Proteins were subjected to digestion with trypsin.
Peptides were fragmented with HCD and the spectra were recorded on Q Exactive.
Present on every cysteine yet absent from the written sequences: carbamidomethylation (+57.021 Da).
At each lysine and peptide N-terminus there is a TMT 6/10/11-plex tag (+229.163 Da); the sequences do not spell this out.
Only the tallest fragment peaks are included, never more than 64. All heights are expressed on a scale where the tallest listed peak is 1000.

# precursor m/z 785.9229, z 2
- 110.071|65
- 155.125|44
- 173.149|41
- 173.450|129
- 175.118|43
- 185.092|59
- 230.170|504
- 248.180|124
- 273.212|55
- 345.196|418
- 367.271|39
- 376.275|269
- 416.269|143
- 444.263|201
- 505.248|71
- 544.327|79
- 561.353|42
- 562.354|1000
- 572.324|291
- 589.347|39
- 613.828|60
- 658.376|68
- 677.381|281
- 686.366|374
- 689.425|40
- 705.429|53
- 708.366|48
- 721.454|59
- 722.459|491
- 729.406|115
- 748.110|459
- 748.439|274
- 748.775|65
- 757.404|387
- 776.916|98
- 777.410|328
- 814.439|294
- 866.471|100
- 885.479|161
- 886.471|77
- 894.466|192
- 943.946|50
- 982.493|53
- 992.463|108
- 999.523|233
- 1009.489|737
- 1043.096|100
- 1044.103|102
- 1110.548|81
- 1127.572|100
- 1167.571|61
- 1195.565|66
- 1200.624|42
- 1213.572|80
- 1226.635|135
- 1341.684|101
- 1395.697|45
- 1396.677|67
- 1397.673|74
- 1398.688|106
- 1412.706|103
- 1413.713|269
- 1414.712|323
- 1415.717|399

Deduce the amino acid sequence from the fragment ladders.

Neutral mass 1569.831 Da (precursor m/z 785.9229, 2+).

y series from the C-terminal end, starting value H2O + H+ (19.018):
y1 376.275: +357.257 = K(+229.16)
y2 562.354: +186.079 = W
y3 677.381: +115.027 = D
y4 814.439: +137.058 = H
y5 885.479: +71.040 = A
y6 999.523: +114.044 = N
y7 1127.572: +128.049 = Q
y8 1226.635: +99.063 = V
Whole peptide (MH+) minus the last y ion: 344.20 = D with the terminal +229.16

We read the b series from the N-terminus, starting from a proton (1.007):
b1 345.196: +344.189 = D with the terminal +229.16
b2 444.263: +99.067 = V
b3 572.324: +128.061 = Q
b4 686.366: +114.042 = N
b5 757.404: +71.038 = A
b6 894.466: +137.062 = H
b7 1009.489: +115.023 = D
b8 1195.565: +186.076 = W
Beyond the last b ion, up to the whole peptide (MH+, less water): 357.26 = K(+229.16)

The matched sequence, DVQNAHDWK, has a theoretical mass of 1569.831 Da.

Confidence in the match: 99%
Assignments:
imm H	110.071
tag ion	230.170
b1	345.196
y1	376.275
a2	416.269
b2	444.263
b7^2+	505.248
a3	544.327
y2	562.354
b3	572.324
y8^2+	613.828
a4	658.376
y3	677.381
b4	686.366
a5	729.406
b5	757.404
prec-H2O^2+	776.916
prec-NH3^2+	777.410
y4	814.439
a6	866.471
y5	885.479
b6	894.466
y6-NH3	982.493
b7-NH3	992.463
y6	999.523
b7	1009.489
y7-NH3	1110.548
y7	1127.572
a8	1167.571
b8	1195.565
y8	1226.635